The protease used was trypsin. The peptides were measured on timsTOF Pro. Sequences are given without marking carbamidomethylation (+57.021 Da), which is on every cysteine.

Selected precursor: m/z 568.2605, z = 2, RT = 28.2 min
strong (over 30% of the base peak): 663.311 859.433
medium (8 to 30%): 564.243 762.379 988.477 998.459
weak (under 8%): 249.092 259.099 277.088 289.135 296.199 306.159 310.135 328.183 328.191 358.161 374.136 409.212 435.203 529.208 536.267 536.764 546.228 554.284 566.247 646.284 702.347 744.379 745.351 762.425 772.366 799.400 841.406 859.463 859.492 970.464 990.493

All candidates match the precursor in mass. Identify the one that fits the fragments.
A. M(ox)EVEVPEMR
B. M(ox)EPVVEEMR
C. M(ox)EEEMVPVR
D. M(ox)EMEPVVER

Answer: B

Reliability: high
Labelled peaks: a2 249.092, b2 277.088, y2-17 289.135, y2 306.159, int VEE 358.161, b3 374.136, y3 435.203, y4-18 546.228, int PVVEE 554.284, y4 564.243, y5-17 646.284, y5 663.311, y6-17 745.351, y6 762.379, y7 859.433, y8-18 970.464, y8 988.477